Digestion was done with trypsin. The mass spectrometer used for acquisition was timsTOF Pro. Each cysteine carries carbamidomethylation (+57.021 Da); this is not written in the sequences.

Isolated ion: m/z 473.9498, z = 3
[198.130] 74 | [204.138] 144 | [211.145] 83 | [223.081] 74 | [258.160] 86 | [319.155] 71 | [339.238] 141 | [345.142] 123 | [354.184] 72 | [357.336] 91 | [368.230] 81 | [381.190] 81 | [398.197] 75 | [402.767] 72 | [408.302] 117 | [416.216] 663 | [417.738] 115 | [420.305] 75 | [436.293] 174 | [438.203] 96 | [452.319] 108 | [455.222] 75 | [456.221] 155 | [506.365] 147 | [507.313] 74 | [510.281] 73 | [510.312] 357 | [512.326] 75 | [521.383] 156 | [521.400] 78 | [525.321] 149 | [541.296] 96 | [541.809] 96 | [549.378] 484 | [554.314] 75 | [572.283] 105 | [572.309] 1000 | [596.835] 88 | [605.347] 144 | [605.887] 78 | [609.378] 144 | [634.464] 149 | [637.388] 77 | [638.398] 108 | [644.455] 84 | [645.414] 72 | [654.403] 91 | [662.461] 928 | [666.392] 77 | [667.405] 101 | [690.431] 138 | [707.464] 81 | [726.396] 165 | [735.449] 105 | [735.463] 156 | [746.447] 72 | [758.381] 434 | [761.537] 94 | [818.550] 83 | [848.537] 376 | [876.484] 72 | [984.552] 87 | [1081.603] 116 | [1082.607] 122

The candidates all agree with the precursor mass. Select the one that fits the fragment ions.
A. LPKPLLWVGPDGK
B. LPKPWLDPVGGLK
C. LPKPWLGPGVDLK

A

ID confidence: confident, 99%
Fragment matches:
y2	204.138
b2	211.145
b3	339.238
y4-18	398.197
y4	416.216
b4	436.293
y5-18	455.222
int. PLLW	510.312
int. LLWV	512.326
a5	521.383
y10(2+)	541.296
b5	549.378
y6	572.309
y11-17(2+)	596.835
y11(2+)	605.347
int. PLLWV	609.378
a6	634.464
b6-18	644.455
b6	662.461
y7	758.381
b7	848.537
y9	984.552
y10	1081.603
y10 13C	1082.607